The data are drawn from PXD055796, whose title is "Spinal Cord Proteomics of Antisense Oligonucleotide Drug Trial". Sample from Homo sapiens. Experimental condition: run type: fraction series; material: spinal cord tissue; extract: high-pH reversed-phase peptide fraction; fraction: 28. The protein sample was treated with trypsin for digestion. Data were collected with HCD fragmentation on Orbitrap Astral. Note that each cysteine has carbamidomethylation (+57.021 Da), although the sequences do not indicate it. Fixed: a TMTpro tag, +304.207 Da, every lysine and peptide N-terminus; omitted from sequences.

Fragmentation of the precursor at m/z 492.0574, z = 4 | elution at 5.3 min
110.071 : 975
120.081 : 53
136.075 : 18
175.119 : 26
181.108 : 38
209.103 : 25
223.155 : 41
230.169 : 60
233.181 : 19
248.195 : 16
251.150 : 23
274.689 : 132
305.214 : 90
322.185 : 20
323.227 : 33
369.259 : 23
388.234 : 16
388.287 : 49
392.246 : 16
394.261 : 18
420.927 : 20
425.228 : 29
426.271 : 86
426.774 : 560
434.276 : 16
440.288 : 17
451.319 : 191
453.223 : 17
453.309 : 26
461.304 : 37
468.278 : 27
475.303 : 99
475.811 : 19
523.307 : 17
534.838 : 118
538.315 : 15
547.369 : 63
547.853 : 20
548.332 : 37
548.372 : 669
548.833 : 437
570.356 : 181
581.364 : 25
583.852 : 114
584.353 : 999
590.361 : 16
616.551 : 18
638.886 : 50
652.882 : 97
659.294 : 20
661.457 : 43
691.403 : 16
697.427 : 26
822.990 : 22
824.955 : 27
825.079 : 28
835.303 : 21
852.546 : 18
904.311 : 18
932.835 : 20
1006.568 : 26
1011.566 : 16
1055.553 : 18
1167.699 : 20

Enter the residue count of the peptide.
9 residues.

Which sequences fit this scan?
1. KDPFAHLPK [0.99]

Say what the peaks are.
451.319  y1
548.372  y2
274.689  y2++
661.457  y3
369.259  b1++
852.546  b2
426.774  b2++
475.303  b3++
548.833  b4++
1167.699  b5
584.353  b5++
652.882  b6++
181.108  int. AH-CO
209.103  int. AH
223.155  int. HL-CO
251.150  int. HL
322.185  int. AHL
453.223  int. PFAH
110.071  imm. H
120.081  imm. F
305.214  cleaved tag

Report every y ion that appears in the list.
y1, y2 and y3.

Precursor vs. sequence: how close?
With a calculated m/z of 492.0580, the error comes to -1.2 ppm.